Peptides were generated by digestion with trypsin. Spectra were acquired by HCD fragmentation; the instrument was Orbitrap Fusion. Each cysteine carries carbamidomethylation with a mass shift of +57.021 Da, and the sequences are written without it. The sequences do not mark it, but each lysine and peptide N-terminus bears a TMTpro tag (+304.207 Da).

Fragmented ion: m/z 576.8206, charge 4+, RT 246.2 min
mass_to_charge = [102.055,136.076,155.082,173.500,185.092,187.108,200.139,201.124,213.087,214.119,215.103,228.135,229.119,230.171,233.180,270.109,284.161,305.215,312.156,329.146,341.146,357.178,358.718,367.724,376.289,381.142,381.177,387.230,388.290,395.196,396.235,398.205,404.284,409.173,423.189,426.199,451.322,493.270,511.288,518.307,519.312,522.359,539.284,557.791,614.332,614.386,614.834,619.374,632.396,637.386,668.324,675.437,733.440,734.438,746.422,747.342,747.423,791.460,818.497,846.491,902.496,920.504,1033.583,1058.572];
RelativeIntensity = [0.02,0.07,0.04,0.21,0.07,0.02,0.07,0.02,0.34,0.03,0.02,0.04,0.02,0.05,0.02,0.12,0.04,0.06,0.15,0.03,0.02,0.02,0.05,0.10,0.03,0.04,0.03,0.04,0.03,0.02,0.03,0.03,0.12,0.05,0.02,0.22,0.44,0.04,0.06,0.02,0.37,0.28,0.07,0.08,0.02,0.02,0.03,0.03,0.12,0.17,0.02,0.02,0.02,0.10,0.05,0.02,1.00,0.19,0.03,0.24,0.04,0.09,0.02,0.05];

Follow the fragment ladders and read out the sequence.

For precursor m/z 576.8206 and charge 4+: neutral mass 2303.253 Da.

Starting from water plus a proton (19.018), the y series reads from the C-terminus:
y1 451.322: +432.304 = K(+304.21)
y2 522.359: +71.037 = A
y3 637.386: +115.027 = D
y4 734.438: +97.052 = P
y5 791.460: +57.022 = G
y6 920.504: +129.044 = E
y7 1033.583: +113.079 = L/I
Taking the last y ion from MH+ leaves 1270.68 = an unassigned stretch

From the N-terminus, the b series, with one proton (1.007) as its origin:
b1 404.284: +403.277 = V with the terminal +304.21
b2 519.312: +115.028 = D
b3 632.396: +113.084 = L/I
b4 747.423: +115.027 = D
b5 846.491: +99.068 = V
b7 1058.572: +212.081 = a gap, perhaps D + P

The complement of y 1033.583 lies 213.11 from b 1058.572: a gap, perhaps G + R, or N + V

What the steps support is VDLDV[212.081][213.11]LEGPDAK; they leave the rest open. I and L are not distinguished.

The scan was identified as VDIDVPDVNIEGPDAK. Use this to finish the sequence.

PD accounts for the 212.081 gap (calc. 212.080).
VN accounts for the 213.11 gap (calc. 213.111).
Its calculated mass is 2303.251 Da, and the precursor gives 2303.253.

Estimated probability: 0.98
Labelled peaks:
* 451.322 = y_1
* 522.359 = y_2
* 637.386 = y_3
* 734.438 = y_4
* 367.724 = y_4++
* 791.460 = y_5
* 396.235 = y_5++
* 920.504 = y_6
* 1033.583 = y_7
* 404.284 = b_1
* 519.312 = b_2
* 632.396 = b_3
* 747.423 = b_4
* 846.491 = b_5
* 1058.572 = b_7
* 619.374 = y_3-H2O
* 358.718 = y_4-H2O++
* 387.230 = y_5-H2O++
* 902.496 = y_6-H2O
* 614.386 = b_3-H2O
* 376.289 = a_1
* 818.497 = a_5
* 155.082 = internal-GP
* 185.092 = internal-PD-CO
* 187.108 = internal-DV-CO
* 200.139 = internal-NI-CO
* 201.124 = internal-DI-CO
* 213.087 = internal-PD
* 214.119 = internal-VN
* 215.103 = internal-DV
* 228.135 = internal-NI
* 229.119 = internal-DI
* 270.109 = internal-GPD
* 312.156 = internal-DVP
* 329.146 = internal-DVN
* 341.146 = internal-GPDA
* 357.178 = internal-NIE
* 426.199 = internal-PDVN
* 539.284 = internal-PDVNI
* 668.324 = internal-PDVNIE
* 102.055 = E immonium
* 305.215 = intact tag